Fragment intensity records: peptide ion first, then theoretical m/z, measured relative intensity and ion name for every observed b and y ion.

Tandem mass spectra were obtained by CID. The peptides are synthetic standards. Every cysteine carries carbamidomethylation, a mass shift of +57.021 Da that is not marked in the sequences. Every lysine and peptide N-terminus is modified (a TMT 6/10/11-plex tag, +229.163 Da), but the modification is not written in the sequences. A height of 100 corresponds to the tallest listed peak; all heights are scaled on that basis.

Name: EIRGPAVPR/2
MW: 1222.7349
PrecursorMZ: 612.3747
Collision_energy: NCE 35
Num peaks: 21
175.119 2 y1
270.169 2 y5^2
272.172 10 y2
359.213 21 b1
371.240 2 y3
376.730 4 y7^2
427.258 5 b6^2
433.272 100 y8^2
442.277 3 y4
472.297 4 b2
476.793 15 b7^2
525.319 13 b8^2
539.330 9 y5
596.352 38 y6
628.398 11 b3
685.419 7 b4
752.453 3 y7
853.509 4 b6
865.537 20 y8
952.578 22 b7
1049.630 9 b8

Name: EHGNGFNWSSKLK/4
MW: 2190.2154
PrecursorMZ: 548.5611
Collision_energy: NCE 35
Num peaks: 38
248.639 11 b2^2
277.150 2 b3^2
311.888 3 y4^3
334.172 7 b4^2
340.899 3 y5^3
359.213 5 b1
362.682 18 b5^2
376.276 20 y1
402.925 2 y6^3
423.812 13 y3^2
436.217 15 b6^2
440.940 3 y7^3
467.328 40 y4^2
489.360 16 y2
489.962 12 y8^3
493.238 43 b7^2
496.272 9 b2
508.969 15 y9^3
510.845 100 y5^2
553.293 2 b3
565.991 4 y11^3
568.295 7 b11^3
586.278 17 b8^2
603.884 65 y6^2
605.990 6 b12^3
611.677 1 y12^3
629.794 14 b9^2
660.906 88 y7^2
667.336 7 b4
673.310 8 b10^2
724.358 5 b5
734.440 9 y8^2
762.951 13 y9^2
819.972 4 y10^2
846.618 1 y3
848.483 3 y11^2
871.426 6 b6
985.469 2 b7

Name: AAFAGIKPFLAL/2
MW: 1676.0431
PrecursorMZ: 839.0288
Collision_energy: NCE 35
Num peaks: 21
301.207 8 b1
372.244 14 b2
519.313 20 b3
544.357 2 y8^2
559.360 57 b7^2
560.344 9 y5
590.350 18 b4
607.887 4 b8^2
647.371 18 b5
681.421 58 b9^2
737.963 100 b10^2
760.456 26 b6
773.482 81 b11^2
917.602 24 y6
1030.686 5 y7
1087.708 25 y8
1117.713 26 b7
1158.745 20 y9
1214.766 2 b8
1305.813 13 y10
1376.850 11 y11